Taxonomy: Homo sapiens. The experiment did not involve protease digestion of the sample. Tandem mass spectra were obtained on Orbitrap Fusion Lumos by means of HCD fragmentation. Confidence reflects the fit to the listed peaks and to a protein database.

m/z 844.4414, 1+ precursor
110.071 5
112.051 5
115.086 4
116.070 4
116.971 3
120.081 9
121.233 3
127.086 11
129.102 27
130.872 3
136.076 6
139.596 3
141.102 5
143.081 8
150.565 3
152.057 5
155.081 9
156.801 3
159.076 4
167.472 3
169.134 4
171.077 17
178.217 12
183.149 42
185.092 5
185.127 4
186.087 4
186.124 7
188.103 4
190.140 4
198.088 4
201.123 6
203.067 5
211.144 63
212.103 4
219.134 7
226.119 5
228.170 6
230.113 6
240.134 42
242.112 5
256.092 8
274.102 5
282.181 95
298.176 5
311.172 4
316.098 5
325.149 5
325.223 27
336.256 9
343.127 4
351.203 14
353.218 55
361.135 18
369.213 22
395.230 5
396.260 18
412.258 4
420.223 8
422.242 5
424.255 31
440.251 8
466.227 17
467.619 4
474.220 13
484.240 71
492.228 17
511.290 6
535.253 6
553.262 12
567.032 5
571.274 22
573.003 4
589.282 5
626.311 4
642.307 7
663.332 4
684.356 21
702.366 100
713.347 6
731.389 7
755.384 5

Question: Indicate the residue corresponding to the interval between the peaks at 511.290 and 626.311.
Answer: The difference is 115.021, which corresponds to aspartate (D), residue mass 115.027.

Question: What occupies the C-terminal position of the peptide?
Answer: Leucine or isoleucine, written L/I.

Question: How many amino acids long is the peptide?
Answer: The peptide is 9 residues long.

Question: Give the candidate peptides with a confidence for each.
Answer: AAPLASDSL, probability 0.99

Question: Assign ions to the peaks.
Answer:
  115.09 a2
  143.08 b2
  201.12 y2-H2O
  219.13 y2
  240.13 b3
  256.09 ASD-H2O internal
  274.10 ASD internal
  282.18 APL internal
  325.22 a4
  353.22 b4
  361.14 ASDS internal
  369.21 PLAS internal
  396.26 a5
  424.26 b5
  474.22 y5-H2O
  484.24 PLASD internal
  492.23 y5
  511.29 b6
  571.27 PLASDS internal
  626.31 b7
  684.36 y7-H2O
  702.37 y7
  713.35 b8

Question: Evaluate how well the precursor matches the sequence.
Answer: The expected m/z is 844.4411, making the error +0.4 ppm.

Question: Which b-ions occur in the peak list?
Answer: b2, b3, b4, b5, b6, b7 and b8.

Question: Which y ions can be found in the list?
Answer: y2, y5 and y7.